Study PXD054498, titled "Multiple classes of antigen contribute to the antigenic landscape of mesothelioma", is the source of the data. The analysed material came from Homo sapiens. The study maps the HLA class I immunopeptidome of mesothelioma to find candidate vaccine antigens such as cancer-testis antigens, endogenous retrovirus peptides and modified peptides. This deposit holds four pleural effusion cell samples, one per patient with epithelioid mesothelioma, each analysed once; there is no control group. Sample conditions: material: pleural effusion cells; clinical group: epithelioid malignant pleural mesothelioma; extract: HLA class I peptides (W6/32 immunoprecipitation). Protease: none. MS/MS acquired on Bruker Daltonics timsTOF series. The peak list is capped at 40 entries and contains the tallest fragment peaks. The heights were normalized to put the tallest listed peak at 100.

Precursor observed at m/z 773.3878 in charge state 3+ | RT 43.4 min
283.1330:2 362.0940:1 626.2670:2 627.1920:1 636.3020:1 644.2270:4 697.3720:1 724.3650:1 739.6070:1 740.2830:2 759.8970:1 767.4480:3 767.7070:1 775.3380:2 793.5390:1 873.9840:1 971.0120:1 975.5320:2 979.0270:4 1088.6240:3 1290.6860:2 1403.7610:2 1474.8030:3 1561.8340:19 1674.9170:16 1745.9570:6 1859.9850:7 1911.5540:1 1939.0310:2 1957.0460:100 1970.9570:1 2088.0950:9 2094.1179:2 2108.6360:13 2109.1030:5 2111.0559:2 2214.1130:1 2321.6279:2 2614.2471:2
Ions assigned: int. PNA at 283.1330 | b3 at 362.0940 | b6 at 644.2270 | b7-NH3 at 740.2830 | y6 at 767.4480 | precursor-NH3 3+ at 767.7070 | y8 at 975.5320 | y18 2+ at 979.0270 | y9 at 1088.6240 | y11 at 1290.6860 | y12 at 1403.7610 | y13 at 1474.8030 | y14 at 1561.8340 | y15 at 1674.9170 | y16 at 1745.9570 | y17 at 1859.9850 | y18-H2O at 1939.0310 | y18 at 1957.0460 | y19 at 2088.0950
Sequence: DDMPNALSALSDLHAHKLRVD
Certainty: confident
Modified residues: none
Elemental formula: C98H160N30O33S
Monoisotopic mass: 2317.1485 Da
Mass error: -3.0 ppm
Explained intensity: 81%
Backbone bonds with an ion: 12 of 20
Taxon: Homo sapiens
Order taken from the database: S11-D12, H14-A15, H16-D21